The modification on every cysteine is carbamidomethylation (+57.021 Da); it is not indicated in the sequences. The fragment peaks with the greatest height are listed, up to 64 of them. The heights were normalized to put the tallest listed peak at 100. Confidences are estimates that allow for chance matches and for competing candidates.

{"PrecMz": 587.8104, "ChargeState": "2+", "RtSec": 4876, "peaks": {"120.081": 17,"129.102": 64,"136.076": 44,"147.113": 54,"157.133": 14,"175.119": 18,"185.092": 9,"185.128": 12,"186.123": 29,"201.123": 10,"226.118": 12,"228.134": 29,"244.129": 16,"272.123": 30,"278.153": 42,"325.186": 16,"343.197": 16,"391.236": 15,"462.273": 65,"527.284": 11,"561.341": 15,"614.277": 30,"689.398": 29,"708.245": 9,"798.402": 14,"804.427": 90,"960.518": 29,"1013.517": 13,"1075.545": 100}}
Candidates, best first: {"VN(deam)GVDQVALMK": "confident"}
Formula: C50H87N13O17S | Precursor mass error: -0.1 ppm | Bond coverage: 10 of 10 | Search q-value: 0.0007 | Neutral mass: 1173.606 Da | Residues the ladder does not order: none
Peak annotations: y1-H2O (129.102), y1 (147.113), internal-AL-CO (157.133), internal-AL (185.128), internal-QV (228.134), a3 (244.129), b3 (272.123), y2 (278.153), y3 (391.236), y4 (462.273), y5 (561.341), b6 (614.277), y6 (689.398), y7 (804.427), y9 (960.518), y10 (1075.545)

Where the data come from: The sample: organism: microbial mat metagenome (Epsilon- and Gammaproteobacteria); material: filamentous microbial biofilm; setting: shallow-water marine gas vent, about 3 m depth; extract: total protein, Laemmli buffer and urea, in-gel trypsin digest; method: label-free nanoLC-MS/MS, C18, Q Exactive HF, data-dependent acquisition. The digesting enzyme was trypsin.